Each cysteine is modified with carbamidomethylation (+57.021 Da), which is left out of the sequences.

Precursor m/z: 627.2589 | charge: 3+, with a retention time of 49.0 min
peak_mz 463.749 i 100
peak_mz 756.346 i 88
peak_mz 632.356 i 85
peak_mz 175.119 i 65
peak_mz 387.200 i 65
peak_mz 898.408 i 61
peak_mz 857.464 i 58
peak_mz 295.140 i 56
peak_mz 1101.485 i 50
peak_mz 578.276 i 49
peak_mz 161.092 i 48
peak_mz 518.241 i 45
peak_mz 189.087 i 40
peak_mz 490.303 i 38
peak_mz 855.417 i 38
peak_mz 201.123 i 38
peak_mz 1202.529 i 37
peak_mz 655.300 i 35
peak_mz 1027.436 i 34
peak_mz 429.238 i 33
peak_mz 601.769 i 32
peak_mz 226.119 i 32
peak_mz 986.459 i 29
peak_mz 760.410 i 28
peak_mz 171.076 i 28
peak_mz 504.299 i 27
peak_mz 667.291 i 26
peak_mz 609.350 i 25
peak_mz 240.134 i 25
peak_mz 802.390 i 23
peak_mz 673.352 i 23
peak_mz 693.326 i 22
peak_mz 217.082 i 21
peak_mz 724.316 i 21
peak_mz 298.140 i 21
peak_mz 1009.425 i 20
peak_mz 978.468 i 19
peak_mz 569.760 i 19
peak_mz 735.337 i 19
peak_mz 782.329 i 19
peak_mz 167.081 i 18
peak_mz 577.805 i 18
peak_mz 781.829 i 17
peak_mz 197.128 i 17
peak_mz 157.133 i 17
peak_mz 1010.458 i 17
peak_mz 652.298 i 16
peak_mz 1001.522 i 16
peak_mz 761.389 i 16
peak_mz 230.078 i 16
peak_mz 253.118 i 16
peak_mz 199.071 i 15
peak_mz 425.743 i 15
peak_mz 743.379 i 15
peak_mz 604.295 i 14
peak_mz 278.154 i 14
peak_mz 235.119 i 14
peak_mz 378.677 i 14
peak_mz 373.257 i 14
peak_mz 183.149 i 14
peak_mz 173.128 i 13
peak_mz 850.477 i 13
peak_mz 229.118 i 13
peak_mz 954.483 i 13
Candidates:
#1 TSEDNMTDMVTHMPDR	99%
Calculated mass: 1878.7546 Da
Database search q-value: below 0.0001
Protein match: Rho GTPase-activating protein 23 (Arhgap23, Q69ZH9)
Location: 1063-1078
Protein's organism: Mus musculus
Precursor neutral mass: 1878.755 Da
Peak identities:
161.092 → a2
171.076 → b2-H2O
175.119 → y1
189.087 → b2
378.677 → y6++
387.200 → y3
518.241 → y4
601.769 → y10++
655.300 → y5
667.291 → y11++
724.316 → y12++
756.346 → y6
781.829 → y13++
782.329 → y13++ M+1
855.417 → y7
986.459 → y8
1101.485 → y9
1202.529 → y10

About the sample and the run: Taxon: Mus musculus. Protein cleavage by trypsin. Mass spectrometer: Orbitrap Fusion Lumos. Fragmentation method: HCD.